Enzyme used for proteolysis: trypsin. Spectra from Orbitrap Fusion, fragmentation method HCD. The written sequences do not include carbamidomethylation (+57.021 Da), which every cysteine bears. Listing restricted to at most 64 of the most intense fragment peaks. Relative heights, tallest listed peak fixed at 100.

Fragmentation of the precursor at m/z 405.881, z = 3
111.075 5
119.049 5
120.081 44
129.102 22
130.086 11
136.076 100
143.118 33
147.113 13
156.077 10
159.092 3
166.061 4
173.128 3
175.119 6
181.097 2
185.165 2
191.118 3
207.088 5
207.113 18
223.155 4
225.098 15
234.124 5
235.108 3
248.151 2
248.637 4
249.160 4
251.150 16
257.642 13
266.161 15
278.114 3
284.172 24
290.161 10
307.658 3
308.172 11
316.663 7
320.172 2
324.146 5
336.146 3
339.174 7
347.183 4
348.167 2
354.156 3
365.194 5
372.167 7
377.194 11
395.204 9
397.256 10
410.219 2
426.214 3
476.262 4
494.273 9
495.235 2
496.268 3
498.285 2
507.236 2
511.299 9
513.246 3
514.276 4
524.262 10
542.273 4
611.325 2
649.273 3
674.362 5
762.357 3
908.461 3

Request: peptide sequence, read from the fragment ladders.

Given a precursor m/z of 405.881 and a charge of 3+, the neutral mass equals 1214.621 Da.

y-ion ladder, read starting at the C-terminus, from H2O plus a proton (19.018):
y1 147.113: +128.095 = K
y2 284.172: +137.059 = H
y3 397.256: +113.084 = L/I
y4 511.299: +114.043 = N
y5 674.362: +163.063 = Y
y7 908.461: +234.099 = a gap that could be A + Y, or F + S, or H + P
MH+ minus the last y ion: 307.17 = a gap of unknown composition

b series, N-terminal end first, starting from the mass of a proton (1.007):
b? 308.172: +307.165 = a gap of unknown composition
b? 395.204: +87.032 = S
b? 542.273: +147.069 = F

Putting the steps together: [gap 307.165]SFYNLHK. This is not a full sequence. I and L are not distinguished.

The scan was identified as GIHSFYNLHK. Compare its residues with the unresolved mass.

Gap 307.165 -> GIH (307.164)
Its calculated mass is 1214.620 Da, and the precursor gives 1214.621.

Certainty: 99%
Marked peaks:
imm. F: 120.081
y1-H2O: 129.102
y1-NH3: 130.086
imm. Y: 136.076
a2: 143.118
y1: 147.113
internal-HS-H2O: 207.088
internal-SF-CO: 207.113
internal-IH-CO: 223.155
internal-HS: 225.098
internal-SF: 235.108
internal-IH: 251.150
y2-H2O: 266.161
internal-YN: 278.114
y2: 284.172
b3-H2O: 290.161
b3: 308.172
internal-HSF-H2O: 354.156
internal-NLH: 365.194
internal-HSF: 372.167
b4-H2O: 377.194
b4: 395.204
y3: 397.256
y4-NH3: 494.273
y4: 511.299
a5: 514.276
b5-H2O: 524.262
b5: 542.273
y5: 674.362
y7: 908.461